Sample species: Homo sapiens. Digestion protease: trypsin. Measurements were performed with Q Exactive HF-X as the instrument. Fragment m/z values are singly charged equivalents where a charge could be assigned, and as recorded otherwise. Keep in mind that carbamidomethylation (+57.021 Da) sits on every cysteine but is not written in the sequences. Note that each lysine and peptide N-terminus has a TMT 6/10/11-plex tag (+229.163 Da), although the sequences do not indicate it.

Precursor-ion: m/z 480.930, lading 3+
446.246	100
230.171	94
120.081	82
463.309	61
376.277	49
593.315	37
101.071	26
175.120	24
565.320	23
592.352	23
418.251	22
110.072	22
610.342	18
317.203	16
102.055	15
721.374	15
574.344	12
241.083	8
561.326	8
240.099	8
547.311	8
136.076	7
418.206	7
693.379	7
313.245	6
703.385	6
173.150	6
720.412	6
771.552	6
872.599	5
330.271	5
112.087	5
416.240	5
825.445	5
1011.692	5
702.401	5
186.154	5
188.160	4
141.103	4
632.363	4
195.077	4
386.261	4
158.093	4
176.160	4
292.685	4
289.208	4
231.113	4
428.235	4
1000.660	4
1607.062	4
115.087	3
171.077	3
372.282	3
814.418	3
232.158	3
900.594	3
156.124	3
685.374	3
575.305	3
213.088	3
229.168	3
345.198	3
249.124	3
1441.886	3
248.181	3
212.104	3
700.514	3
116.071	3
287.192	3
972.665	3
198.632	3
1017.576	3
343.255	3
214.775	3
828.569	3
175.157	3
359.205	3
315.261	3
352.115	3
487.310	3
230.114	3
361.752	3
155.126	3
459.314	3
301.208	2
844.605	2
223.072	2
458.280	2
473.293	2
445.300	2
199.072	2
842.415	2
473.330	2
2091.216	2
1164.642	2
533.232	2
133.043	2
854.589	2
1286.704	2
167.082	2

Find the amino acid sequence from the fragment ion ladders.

The precursor has m/z 480.930 and charge 3+, which gives a neutral mass of 1439.768 Da.

y ladder (C-terminus first), start = water + proton (19.018):
y1 376.277: +357.259 = K(+229.16)
y2 463.309: +87.032 = S
y3 592.352: +129.043 = E
y4 720.412: +128.060 = Q
Whole peptide (MH+) minus the last y ion: 720.36 = an unassigned stretch

Series: b; read from: N-terminus; start: a proton (1.007):
b1 317.203: +316.196 = S with the terminal +229.16
b2 446.246: +129.043 = E
b3 593.315: +147.069 = F
b4 721.374: +128.059 = Q

The spectrum matches SEFQQESK, whose calculated mass is 1439.766 Da.

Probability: 0.99
Fragment ions: 376.28 -> y1 +K; 463.31 -> y2 +S; 232.16 -> y2^2; 592.35 -> y3 +E; 720.41 -> y4 +Q; 317.20 -> b1 +S; 446.25 -> b2 +E; 593.32 -> b3 +F; 721.37 -> b4 +Q; 445.30 -> y2-18; 574.34 -> y3-18; 702.40 -> y4-18; 703.39 -> y4-17; 428.24 -> b2-18; 575.31 -> b3-18; 289.21 -> a1; 418.25 -> a2; 565.32 -> a3; 693.38 -> a4; 101.07 -> imm. Q; 102.06 -> imm. E; 120.08 -> imm. F; 230.17 -> cleaved tag